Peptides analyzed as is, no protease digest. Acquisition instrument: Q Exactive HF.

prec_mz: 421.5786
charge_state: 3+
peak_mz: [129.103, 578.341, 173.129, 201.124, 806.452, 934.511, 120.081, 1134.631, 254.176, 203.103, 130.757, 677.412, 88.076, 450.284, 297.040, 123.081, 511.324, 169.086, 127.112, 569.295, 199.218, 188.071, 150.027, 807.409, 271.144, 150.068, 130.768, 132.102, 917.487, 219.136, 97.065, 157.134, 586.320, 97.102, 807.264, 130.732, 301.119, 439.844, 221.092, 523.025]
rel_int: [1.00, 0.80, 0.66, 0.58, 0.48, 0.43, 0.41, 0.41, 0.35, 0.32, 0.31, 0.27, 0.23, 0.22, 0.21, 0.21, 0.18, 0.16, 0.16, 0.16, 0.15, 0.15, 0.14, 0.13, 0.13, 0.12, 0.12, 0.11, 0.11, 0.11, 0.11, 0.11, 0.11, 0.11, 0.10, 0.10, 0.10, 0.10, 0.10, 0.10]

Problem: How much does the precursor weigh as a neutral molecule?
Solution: By the relation M = (m/z − 1.00728) × 3, M is 1261.714 Da.

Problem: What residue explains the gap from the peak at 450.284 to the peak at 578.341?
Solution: Measured gap 128.057 versus residue mass 128.059: a match to glutamine (Q).

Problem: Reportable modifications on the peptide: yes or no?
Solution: None.

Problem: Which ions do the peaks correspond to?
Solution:
| m/z | ion |
|---|---|
| 450.284 | y3 +KRF |
| 578.341 | y4 +Q |
| 677.412 | y5 +V |
| 806.452 | y6 +E |
| 934.511 | y7 +Q |
| 1134.631 | y9 +SI |
| 586.320 | b5 |
| 917.487 | y7-NH3 |
| 569.295 | b5-NH3 |
| 120.081 | immonium F |

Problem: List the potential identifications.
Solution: KSIQEVQKRF
Probability correct: 99%
Lower-ranked matches: nothing close

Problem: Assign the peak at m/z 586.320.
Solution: The peak at m/z 586.320 is the ion b5, which here means the first 5 residues (KSIQE), charge 1+.

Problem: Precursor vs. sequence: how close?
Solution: Error in ppm: -0.2 (calculated m/z 421.5787).

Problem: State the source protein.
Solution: Exosome RNA helicase MTR4 (MTREX, P42285), residues 761 to 770.

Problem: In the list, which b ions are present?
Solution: b5.